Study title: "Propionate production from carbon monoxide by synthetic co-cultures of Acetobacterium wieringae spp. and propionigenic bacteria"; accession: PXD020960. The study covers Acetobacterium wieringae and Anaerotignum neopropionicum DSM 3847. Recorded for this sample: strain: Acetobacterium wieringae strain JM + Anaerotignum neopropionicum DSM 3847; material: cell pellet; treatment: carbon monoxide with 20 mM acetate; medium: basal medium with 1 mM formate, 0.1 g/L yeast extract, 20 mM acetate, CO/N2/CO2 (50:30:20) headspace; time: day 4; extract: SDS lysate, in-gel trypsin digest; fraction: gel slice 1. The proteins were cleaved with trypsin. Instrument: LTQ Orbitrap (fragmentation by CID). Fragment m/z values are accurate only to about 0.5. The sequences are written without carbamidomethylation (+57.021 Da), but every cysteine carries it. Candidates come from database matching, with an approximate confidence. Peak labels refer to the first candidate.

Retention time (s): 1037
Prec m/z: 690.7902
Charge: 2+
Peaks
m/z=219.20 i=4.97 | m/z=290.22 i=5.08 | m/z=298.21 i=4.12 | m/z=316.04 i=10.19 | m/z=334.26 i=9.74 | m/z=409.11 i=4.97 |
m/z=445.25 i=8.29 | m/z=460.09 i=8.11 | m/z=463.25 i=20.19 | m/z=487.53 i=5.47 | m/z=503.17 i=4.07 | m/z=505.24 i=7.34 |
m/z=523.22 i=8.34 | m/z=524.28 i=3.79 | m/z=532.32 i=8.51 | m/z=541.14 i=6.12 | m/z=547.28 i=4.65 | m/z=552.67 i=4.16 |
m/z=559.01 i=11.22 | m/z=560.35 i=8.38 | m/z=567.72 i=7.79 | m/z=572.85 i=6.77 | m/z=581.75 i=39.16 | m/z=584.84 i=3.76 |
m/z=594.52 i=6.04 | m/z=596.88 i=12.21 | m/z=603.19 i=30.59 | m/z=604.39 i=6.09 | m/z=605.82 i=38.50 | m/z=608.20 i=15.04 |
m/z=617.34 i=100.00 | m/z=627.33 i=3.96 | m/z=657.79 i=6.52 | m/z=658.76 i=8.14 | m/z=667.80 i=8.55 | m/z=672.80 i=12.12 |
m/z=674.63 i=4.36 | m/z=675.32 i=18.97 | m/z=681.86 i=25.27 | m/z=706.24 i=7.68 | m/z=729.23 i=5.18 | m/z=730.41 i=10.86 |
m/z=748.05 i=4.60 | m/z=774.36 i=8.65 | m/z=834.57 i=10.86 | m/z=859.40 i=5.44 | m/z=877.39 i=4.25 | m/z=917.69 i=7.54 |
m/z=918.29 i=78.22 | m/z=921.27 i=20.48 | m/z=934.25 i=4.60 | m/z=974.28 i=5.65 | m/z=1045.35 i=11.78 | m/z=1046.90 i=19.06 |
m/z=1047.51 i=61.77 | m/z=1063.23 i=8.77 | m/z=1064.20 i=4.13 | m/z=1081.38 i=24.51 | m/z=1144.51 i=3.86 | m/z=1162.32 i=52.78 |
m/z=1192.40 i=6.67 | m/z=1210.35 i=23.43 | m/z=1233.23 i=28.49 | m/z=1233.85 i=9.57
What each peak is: 219.20 y2, 316.04 y3-H2O, 334.26 y3, 445.25 y4-H2O, 460.09 b4, 463.25 y4, 532.32 y9-H2O²⁺, 541.14 y9²⁺, 547.28 b5, 581.75 b10²⁺, 596.88 y10-H2O²⁺, 605.82 y10²⁺, 617.34 b11²⁺, 675.32 b6, 681.86 prec-H2O²⁺, 706.24 y6, 834.57 y7, 918.29 b8, 921.27 y8, 1047.51 b9, 1081.38 y9, 1144.51 b10-H2O, 1162.32 b10, 1192.40 y10-H2O, 1210.35 y10
Leading candidate: AVECSKGWEDAE
Confidence: 99%
Mods: only the fixed ones
Formula: C57H85N15O23S
Calculated monoisotopic mass: 1379.5663 Da
Precursor error: -0.4 ppm
Observed mass: 1379.566 Da